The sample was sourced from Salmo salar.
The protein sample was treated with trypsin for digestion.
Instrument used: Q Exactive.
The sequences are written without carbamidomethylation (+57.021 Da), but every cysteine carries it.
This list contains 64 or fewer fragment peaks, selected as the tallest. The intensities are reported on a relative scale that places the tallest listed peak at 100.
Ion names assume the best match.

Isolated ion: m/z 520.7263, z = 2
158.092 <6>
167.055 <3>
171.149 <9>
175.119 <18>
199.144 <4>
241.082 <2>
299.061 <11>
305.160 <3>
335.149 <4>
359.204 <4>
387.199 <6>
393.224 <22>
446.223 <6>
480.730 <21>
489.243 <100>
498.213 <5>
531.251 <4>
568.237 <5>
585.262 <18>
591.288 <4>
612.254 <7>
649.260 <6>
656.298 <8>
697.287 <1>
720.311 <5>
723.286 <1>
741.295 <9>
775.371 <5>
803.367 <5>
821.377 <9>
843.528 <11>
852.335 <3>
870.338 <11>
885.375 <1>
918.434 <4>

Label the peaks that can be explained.
158.09 y1-NH3, 175.12 y1, 335.15 y2, 498.21 y3, 612.25 y4, 723.29 y5-H2O, 741.30 y5, 852.34 y6-H2O, 870.34 y6

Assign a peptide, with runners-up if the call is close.
GLEENYCR
Match probability: 99%
Probable co-eluting peptide: RTEM(ox)DAFR (2+), giving 387.20 b3, 393.22 y3, 649.26 b5, 885.38 y7